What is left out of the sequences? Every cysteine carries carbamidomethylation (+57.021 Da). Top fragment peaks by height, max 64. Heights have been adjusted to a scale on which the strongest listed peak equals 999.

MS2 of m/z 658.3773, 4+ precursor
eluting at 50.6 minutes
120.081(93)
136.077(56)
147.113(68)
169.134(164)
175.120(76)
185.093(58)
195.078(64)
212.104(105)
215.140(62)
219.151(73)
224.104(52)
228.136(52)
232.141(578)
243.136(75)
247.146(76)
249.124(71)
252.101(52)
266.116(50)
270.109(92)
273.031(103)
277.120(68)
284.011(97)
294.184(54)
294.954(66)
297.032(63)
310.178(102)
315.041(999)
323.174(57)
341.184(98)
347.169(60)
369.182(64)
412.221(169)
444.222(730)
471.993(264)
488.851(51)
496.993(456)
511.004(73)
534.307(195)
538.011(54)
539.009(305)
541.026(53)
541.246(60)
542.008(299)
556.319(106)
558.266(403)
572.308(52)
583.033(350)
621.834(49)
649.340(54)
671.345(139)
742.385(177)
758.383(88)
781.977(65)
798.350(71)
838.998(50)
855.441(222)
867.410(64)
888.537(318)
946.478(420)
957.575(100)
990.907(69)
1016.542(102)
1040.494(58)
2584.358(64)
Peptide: NPAVTQLVDRTRIVIVPSLNPDGR
Assignment confidence: fairly confident
Other contenders: n/a
Molecular formula: C114H196N36O35; Calculated mass: 2629.4664 Da; Intensity explained: 33%; Bonds covered: 10 of 23; Precursor neutral mass: 2629.480 Da; Stretches of unproven order: N1-P2, A3-I15
Matched peaks: {"175.12": "y1", "195.08": "b2-NH3", "212.10": "b2", "232.14": "y2", "266.12": "b3-NH3", "270.11": "internal PDG", "347.17": "y3", "412.22": "internal PSLN", "444.22": "y4", "558.27": "y5", "671.35": "y6", "758.38": "y7", "839.00": "b15^2", "855.44": "y8", "888.54": "b16^2"}

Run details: Sample from Homo sapiens. Digestion of the proteins employed trypsin. Ion dissociation was performed by HCD.